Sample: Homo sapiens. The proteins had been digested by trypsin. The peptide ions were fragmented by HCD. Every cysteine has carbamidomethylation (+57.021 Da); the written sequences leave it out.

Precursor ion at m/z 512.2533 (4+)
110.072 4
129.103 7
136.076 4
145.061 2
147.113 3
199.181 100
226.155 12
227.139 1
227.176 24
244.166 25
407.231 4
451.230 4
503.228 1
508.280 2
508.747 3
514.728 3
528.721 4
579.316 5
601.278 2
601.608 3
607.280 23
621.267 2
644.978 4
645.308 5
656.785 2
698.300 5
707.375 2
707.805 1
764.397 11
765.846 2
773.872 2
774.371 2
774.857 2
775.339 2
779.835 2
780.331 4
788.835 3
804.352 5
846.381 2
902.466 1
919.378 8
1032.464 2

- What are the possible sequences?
  LLGSESTRGEDHGQATYPK 0.99

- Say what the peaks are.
  110.072 → immonium H
129.103 → y1-18
136.076 → immonium Y
145.061 → internal GS
147.113 → y1
199.181 → a2
226.155 → y2-18
227.139 → y2-17
227.176 → b2
244.166 → y2
407.231 → y3
451.230 → y8^2
508.280 → y4
508.747 → y9^2
579.316 → y5
607.280 → y17^3
644.978 → y18^3
645.308 → y18^3 iso1
707.375 → y6
764.397 → y7
773.872 → y14^2
774.371 → y14^2 iso1

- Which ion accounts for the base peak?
  At m/z 199.181: a2, corresponding to the first 2 residues (LL), charge 1+, minus CO.

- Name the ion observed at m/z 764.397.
  Peak at m/z 764.397, assigned y7: the last 7 residues (GQATYPK), charge 1+.